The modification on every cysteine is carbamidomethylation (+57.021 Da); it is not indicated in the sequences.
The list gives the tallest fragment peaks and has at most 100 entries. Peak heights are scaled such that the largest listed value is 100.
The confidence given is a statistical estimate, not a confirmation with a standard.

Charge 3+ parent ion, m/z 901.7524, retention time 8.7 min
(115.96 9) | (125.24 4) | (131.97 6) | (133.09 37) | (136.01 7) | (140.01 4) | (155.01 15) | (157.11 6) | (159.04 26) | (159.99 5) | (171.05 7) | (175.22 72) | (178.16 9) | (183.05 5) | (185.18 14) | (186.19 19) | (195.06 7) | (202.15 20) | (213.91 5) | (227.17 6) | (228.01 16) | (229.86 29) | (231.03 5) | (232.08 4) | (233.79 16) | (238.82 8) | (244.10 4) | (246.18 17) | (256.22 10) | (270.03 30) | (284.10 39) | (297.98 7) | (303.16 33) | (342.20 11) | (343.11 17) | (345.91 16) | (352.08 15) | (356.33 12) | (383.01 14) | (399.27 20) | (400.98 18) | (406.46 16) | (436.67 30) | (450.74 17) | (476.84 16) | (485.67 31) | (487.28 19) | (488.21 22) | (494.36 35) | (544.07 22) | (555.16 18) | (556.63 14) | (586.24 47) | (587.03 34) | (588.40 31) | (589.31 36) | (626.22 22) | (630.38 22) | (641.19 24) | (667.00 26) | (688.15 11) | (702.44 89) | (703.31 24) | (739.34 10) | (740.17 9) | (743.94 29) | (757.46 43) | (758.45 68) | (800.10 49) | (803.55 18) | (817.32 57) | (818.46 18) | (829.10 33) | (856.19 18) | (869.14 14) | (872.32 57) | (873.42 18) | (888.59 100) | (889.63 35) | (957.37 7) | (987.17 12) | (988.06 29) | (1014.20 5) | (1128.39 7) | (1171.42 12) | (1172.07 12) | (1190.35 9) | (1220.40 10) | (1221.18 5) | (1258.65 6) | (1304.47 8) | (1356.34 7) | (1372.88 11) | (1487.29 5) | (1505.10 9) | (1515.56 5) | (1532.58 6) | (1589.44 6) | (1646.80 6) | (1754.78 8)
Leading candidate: RLEENDDDACLNSPWADNTALKR
Assignment confidence: confident
Molecular formula: C111H175N35O42S | Intensity explained: 44% | Bonds covered: 16 of 22 | Measured neutral mass: 2702.235 Da | Residues whose order the peaks leave open: R1-L2, E4-N5, A9-L11, P14-W15, A20-L21
Explained peaks: y1-H2O 157.11, imm W 159.04, y1 175.22, y4++ 244.10, b2 270.03, y2 303.16, y6++ 352.08, b3 399.27, b7++ 436.67, y4 487.28, b8++ 494.36, y10++ 586.24, y5 588.40, y18+++ 688.15, y6 702.44, y6 13C 703.31, b6-H2O 739.34, b6 757.46, y7 817.32, y7 13C 818.46, b7 872.32, b7 13C 873.42, y8 888.59, y8 13C 889.63, y10 1171.42, y11 1258.65, y12 1372.88, b13-NH3 1515.56, b13 1532.58

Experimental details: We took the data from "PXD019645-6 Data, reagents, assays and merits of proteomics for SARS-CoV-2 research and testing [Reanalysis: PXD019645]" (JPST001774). Protease used: trypsin. Note that the instrument was Orbitrap Fusion Lumos. MS2 resolution: low (0.5 m/z tolerance).